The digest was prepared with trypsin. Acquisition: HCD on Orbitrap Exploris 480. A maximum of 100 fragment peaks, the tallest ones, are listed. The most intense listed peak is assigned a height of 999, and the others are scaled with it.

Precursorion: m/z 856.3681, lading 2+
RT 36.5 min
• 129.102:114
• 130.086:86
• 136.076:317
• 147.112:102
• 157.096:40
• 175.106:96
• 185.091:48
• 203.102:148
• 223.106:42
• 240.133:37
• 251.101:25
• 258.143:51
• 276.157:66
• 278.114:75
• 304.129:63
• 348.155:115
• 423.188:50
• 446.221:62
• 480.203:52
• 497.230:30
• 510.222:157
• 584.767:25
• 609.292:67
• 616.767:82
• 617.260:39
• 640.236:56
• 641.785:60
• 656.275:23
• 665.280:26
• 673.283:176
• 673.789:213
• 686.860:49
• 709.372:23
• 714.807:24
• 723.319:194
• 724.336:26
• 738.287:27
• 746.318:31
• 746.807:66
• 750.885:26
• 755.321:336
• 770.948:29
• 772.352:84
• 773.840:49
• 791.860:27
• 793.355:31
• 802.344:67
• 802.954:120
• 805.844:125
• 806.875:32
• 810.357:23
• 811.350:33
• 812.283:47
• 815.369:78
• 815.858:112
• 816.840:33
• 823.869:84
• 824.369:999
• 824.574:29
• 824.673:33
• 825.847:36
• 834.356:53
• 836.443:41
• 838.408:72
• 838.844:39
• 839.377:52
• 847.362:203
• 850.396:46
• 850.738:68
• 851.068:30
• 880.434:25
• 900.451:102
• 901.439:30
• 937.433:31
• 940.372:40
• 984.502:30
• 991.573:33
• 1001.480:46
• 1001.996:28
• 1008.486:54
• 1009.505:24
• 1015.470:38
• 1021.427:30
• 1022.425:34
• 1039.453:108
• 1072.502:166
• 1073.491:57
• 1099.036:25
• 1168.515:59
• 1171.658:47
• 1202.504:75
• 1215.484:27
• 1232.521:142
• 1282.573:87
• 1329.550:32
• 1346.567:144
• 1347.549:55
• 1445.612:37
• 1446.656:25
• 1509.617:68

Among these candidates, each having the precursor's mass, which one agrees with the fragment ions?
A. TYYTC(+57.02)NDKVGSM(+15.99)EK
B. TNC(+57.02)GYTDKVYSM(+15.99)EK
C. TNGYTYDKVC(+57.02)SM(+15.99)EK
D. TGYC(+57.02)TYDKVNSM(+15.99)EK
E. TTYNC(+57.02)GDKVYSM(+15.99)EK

It is E, TTYNC(+57.02)GDKVYSM(+15.99)EK. Matches among the b and y ions: 6 for A, 13 for B, 6 for C, 6 for D and 23 for E.

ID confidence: 99%
Peak labels:
129.102 → y1-H2O
130.086 → y1-NH3
136.076 → immonium Y
147.112 → y1
175.106 → a2
185.091 → b2-H2O
203.102 → b2
223.106 → int. YS-CO
251.101 → int. YS
258.143 → y2-H2O
276.157 → y2
278.114 → int. YN
348.155 → b3-H2O
423.188 → y3
446.221 → y4-CH4SO
480.203 → b4
510.222 → y4
584.767 → y10-CH4SO++
616.767 → y10++
640.236 → b5
641.785 → y11-CH4SO++
665.280 → y11-NH3++
673.283 → y5
673.789 → y11++
723.319 → y12-CH4SO++
746.318 → y12-H2O++
746.807 → y12-NH3++
755.321 → y12++
772.352 → y6
773.840 → y13-CH4SO++
805.844 → y13++
812.283 → b7
824.369 → precursor-CH4SO++
847.362 → precursor-H2O++
900.451 → y7
940.372 → b8
1015.470 → y8
1021.427 → b9-H2O
1022.425 → b9-NH3
1039.453 → b9
1072.502 → y9
1202.504 → b10
1215.484 → y10-NH3
1232.521 → y10
1282.573 → y11-CH4SO
1329.550 → y11-NH3
1346.567 → y11
1509.617 → y12